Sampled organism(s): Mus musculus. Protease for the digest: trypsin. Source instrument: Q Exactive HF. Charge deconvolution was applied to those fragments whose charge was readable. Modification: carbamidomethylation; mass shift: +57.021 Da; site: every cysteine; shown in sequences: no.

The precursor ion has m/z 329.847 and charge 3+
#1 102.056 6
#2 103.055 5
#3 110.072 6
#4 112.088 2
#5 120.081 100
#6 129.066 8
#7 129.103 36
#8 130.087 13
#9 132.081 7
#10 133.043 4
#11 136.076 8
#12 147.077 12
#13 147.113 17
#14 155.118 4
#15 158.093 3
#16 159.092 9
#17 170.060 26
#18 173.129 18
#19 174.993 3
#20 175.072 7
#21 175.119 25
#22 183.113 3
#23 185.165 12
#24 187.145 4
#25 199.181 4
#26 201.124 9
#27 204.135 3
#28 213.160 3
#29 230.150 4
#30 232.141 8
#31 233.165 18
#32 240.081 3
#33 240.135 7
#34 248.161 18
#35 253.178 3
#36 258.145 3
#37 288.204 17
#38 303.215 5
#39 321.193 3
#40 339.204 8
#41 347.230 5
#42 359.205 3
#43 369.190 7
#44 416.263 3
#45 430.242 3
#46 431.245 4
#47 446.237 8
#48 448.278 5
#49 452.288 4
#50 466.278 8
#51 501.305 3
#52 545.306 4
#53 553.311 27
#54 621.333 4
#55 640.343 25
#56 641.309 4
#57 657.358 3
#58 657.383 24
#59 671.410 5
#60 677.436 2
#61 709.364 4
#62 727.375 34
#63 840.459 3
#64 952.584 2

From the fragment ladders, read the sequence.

Since the precursor at m/z 329.847 has charge 3+, its neutral mass is 986.519 Da.

y series, read from the C-terminus, starting from water plus a proton (19.018):
y1 175.119: +156.101 = R
y2 303.215: +128.096 = K
y3 466.278: +163.063 = Y
y4 553.311: +87.033 = S
y5 640.343: +87.032 = S
y6 727.375: +87.032 = S
y7 840.459: +113.084 = L/I
What is left from the last y ion to MH+: 147.07 = F

Assigned peptide FISSSYKR, theoretical mass 986.519 Da. The steps do not tell L from I, so the letters chosen there are not shown by the ladders.

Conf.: secure
Fragment assignments: 112.088 = imm. R-NH3; 120.081 = imm. F; 136.076 = imm. Y; 147.077 = internal-SS-CO; 158.093 = y1-NH3; 173.129 = internal-IS-CO; 175.072 = internal-SS; 175.119 = y1; 183.113 = internal-IS-H2O; 201.124 = internal-IS; 233.165 = a2; 303.215 = y2; 466.278 = y3; 553.311 = y4; 640.343 = y5; 709.364 = y6-H2O; 727.375 = y6; 840.459 = y7